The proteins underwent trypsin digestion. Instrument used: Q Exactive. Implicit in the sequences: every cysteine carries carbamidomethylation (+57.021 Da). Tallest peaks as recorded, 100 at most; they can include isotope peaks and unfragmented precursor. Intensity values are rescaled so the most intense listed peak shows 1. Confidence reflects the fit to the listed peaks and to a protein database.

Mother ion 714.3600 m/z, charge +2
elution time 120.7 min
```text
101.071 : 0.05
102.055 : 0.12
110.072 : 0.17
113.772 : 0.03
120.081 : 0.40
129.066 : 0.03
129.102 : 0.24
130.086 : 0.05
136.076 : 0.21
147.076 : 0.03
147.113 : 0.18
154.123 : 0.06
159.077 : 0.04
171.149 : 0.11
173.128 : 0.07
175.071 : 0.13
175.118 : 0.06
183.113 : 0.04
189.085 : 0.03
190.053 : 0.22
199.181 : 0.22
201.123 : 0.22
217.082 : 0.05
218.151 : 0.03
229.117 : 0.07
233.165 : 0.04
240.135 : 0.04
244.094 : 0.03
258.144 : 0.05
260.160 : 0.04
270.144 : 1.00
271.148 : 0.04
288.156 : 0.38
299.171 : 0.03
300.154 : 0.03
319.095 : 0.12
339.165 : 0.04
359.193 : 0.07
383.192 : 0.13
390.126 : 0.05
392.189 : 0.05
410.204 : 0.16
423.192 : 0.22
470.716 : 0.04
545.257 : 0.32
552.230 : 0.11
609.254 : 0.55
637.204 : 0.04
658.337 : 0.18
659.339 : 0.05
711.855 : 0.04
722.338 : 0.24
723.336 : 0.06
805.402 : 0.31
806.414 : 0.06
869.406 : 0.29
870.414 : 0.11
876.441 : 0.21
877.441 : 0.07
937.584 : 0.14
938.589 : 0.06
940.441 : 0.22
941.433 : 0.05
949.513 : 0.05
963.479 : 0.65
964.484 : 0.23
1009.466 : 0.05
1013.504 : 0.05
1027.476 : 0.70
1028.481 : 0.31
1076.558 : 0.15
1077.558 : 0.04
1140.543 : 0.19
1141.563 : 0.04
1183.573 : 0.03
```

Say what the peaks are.
Imm-E (102.055) | Imm-F (120.081) | y1-H2O (129.102) | y1-NH3 (130.086) | a2 (147.076) | y1 (147.113) | int(SA) (159.077) | int(SL-CO) (173.128) | b2 (175.071) | int(SL-H2O) (183.113) | int(SL) (201.123) | y2-H2O (258.144) | a3 (260.160) | b3-H2O (270.144) | b3-H2O isotope (271.148) | b3 (288.156) | int(LGE) (300.154) | y3-CH4SO (359.193) | y3 (423.192) | y5-CH4SO (545.257) | y4 (552.230) | y5 (609.254) | y6-CH4SO (658.337) | y6-CH4SO isotope (659.339) | y6 (722.338) | y6 isotope (723.336) | y7 (869.406) | y7 isotope (870.414) | y8-CH4SO (876.441) | y8-CH4SO isotope (877.441) | y8 (940.441) | y9-CH4SO (963.479) | y9-CH4SO isotope (964.484) | y9-H2O (1009.466) | y9 (1027.476) | y9 isotope (1028.481) | y10-CH4SO (1076.558) | y10-CH4SO isotope (1077.558)

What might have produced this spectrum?
SSLISAFLGEM(ox)EK 0.99

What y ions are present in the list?
y1, y3, y4, y5, y6, y7, y8 and y9.

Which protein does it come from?
ABCC1 (MEDL_57495, A0A8S3UW61), residues 192 to 204.

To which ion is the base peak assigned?
The signal at m/z 270.144 corresponds to b3-H2O, namely the first 3 residues (SSL), charge 1+ after loss of water.

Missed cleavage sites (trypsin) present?
None present.